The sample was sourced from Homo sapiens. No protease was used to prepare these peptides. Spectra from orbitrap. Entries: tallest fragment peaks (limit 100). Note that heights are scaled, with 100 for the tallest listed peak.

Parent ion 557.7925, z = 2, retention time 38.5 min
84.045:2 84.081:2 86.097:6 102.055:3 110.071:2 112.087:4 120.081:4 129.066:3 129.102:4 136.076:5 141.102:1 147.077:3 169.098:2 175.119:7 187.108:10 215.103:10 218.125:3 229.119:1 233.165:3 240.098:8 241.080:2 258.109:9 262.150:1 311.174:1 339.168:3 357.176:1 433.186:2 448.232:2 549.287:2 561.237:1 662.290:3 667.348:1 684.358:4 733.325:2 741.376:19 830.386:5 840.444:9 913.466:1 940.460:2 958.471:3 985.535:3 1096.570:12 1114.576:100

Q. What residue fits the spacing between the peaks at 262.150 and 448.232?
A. That is a gap of 186.082, so it matches tryptophan (W) (residue mass 186.079).

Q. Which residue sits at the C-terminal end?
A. Residue: arginine (R).

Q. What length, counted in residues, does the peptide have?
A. It has 9 residues.

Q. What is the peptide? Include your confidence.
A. EQVGPRWSR [high]

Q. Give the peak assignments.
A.
- 175.119: y1+
- 262.150: y2+
- 448.232: y3+
- 985.535: y8+
- 258.109: b2+
- 357.176: b3+
- 667.348: b6+
- 940.460: b8+
- 684.358: y5-NH3+
- 741.376: y6-NH3+
- 840.444: y7-NH3+
- 240.098: b2-H2O+
- 241.080: b2-NH3+
- 339.168: b3-H2O+
- 102.055: a1+
- 549.287: precursor-NH3++
- 1114.576: precursor+
- 84.045: immonium E-H2O
- 112.087: immonium R-NH3

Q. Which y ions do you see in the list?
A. y1, y2, y3 and y8.

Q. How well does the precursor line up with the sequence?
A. By calculation the m/z is 557.7912, which means an error of +2.2 ppm.